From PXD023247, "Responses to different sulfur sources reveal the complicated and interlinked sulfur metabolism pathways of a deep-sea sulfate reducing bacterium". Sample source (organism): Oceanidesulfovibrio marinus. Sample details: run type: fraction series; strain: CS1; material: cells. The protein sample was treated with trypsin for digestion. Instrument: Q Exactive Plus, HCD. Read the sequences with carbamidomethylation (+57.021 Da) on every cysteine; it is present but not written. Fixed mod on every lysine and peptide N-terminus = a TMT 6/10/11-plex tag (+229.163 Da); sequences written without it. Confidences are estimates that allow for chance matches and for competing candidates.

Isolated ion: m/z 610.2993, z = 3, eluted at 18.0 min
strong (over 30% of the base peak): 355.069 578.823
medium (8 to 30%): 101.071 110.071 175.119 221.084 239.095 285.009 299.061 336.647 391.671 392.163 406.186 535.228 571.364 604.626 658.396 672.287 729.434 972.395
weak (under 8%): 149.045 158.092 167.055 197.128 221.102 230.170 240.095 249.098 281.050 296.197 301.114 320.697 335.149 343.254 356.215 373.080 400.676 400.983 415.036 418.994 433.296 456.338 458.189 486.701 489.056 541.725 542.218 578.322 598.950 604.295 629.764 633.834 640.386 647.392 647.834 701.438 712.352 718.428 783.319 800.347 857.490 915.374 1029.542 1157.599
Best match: LLDSAQGDQHEACR
P(correct): 99%
Modifications: only the fixed ones
Chemical formula: C71[13C]4H122N23[15N]O27S
Calculated monoisotopic mass: 1827.8737 Da
Error: +1.3 ppm
Matched intensity: 48%
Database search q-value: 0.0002
Measured neutral mass: 1827.876 Da
Order taken from the database: none
Fragment annotation:
* 175.119 = y1
* 335.149 = y2
* 406.186 = y3
* 535.228 = y4
* 672.287 = y5
* 336.647 = y5²⁺
* 800.347 = y6
* 400.676 = y6²⁺
* 915.374 = y7
* 458.189 = y7²⁺
* 972.395 = y8
* 486.701 = y8²⁺
* 629.764 = y11²⁺
* 343.254 = b1
* 456.338 = b2
* 571.364 = b3
* 658.396 = b4
* 729.434 = b5
* 857.490 = b6
* 1029.542 = b8
* 1157.599 = b9
* 647.834 = b10²⁺
* 712.352 = b11²⁺
* 158.092 = y1-NH3
* 783.319 = y6-NH3
* 391.671 = y6-H2O²⁺
* 392.163 = y6-NH3²⁺
* 541.725 = y9-H2O²⁺
* 542.218 = y9-NH3²⁺
* 640.386 = b4-H2O
* 701.438 = a5
* 604.295 = precursor-H2O³⁺
* 604.626 = precursor-NH3³⁺
* 301.114 = internal QGD
* 101.071 = imm(Q)
* 110.071 = imm(H)
* 230.170 = whole tag